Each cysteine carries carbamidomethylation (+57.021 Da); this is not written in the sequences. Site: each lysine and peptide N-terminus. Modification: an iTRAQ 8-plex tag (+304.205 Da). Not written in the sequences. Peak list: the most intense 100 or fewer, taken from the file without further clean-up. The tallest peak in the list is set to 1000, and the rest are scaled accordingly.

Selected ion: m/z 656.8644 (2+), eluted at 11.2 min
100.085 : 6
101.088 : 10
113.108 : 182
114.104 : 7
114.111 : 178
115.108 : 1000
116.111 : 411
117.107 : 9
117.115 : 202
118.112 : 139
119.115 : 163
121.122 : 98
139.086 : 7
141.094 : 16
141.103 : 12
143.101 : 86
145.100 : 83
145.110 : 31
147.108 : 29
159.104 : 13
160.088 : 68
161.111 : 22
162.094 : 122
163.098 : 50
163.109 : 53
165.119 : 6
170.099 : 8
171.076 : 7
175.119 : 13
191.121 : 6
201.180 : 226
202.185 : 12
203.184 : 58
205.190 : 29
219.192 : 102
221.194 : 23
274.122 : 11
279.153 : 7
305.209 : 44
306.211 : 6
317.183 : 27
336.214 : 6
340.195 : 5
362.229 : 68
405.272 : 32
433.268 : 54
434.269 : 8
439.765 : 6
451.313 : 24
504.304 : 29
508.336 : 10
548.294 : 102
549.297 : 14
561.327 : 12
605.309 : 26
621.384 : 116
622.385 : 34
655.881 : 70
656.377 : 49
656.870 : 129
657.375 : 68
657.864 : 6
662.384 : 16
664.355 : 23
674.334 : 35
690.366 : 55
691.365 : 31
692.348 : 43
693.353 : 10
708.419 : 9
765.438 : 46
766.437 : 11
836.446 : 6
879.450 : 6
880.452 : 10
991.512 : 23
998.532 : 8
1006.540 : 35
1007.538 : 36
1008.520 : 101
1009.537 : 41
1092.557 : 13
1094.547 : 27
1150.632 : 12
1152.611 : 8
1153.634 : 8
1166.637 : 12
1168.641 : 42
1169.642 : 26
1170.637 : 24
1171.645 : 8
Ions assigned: 113.11 [reporter ion], 114.10 [reporter ion], 114.11 [reporter ion], 115.11 [reporter ion], 116.11 [reporter ion], 117.11 [reporter ion], 117.12 [reporter ion], 118.11 [reporter ion], 119.12 [reporter ion], 121.12 [reporter ion], 305.21 [cleaved tag], 306.21 [cleaved tag M+1], 362.23 [b1], 405.27 [a2], 433.27 [b2], 434.27 [b2 M+1], 451.31 [y1], 508.34 [y2], 548.29 [b3], 549.30 [b3 M+1], 605.31 [b4], 621.38 [y3], 622.39 [y3 M+1], 664.36 [a5], 674.33 [b5-H2O], 692.35 [b5], 693.35 [b5 M+1], 708.42 [y4], 765.44 [y5], 766.44 [y5 M+1], 880.45 [y6]
Candidates:
1. GADGSP[Oxidation]GK [0.90]
Mods: oxidation on P6; Calculated monoisotopic mass: 1311.7244 Da; Error: -7.7 ppm; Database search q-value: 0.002; Protein: Collagen alpha-1(I) chain (COL1A1, P02452); Residues: 752-759; Neutral mass: 1311.714 Da; Residues the ladder does not order: none

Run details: Taxonomy: Homo sapiens. Sample details: material: uterosacral ligament connective tissue. Enzyme: trypsin. MS instrument: Q Exactive.